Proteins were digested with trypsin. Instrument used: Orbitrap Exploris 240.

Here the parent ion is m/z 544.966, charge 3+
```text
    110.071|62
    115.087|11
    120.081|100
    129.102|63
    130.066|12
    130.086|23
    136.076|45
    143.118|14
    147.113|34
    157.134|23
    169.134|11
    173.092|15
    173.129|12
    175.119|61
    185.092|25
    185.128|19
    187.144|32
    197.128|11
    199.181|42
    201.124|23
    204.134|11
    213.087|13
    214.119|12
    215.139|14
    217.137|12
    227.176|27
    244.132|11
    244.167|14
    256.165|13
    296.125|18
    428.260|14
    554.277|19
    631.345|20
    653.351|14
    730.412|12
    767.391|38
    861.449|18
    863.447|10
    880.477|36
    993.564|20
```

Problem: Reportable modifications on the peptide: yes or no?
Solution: No, there is none to report.

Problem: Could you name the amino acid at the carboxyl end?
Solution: Arginine [R].

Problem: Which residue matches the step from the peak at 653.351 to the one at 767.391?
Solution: The gap amounts to 114.040; the matching residue is asparagine (N) at residue mass 114.043.

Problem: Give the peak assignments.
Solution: 175.119 -> y1 +R | 554.277 -> y4 +NHQ | 653.351 -> y5 +V | 767.391 -> y6 +N | 880.477 -> y7 +L | 993.564 -> y8 +L | 213.087 -> b2 +DP | 863.447 -> y7-NH3 | 296.125 -> b3-H2O | 185.092 -> a2 | 214.119 -> int(AAA) | 256.165 -> int(AAL) | 110.071 -> imm H

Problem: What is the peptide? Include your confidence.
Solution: DPTAAALLLNVNHQR (99%)

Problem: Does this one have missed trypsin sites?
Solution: No missed sites.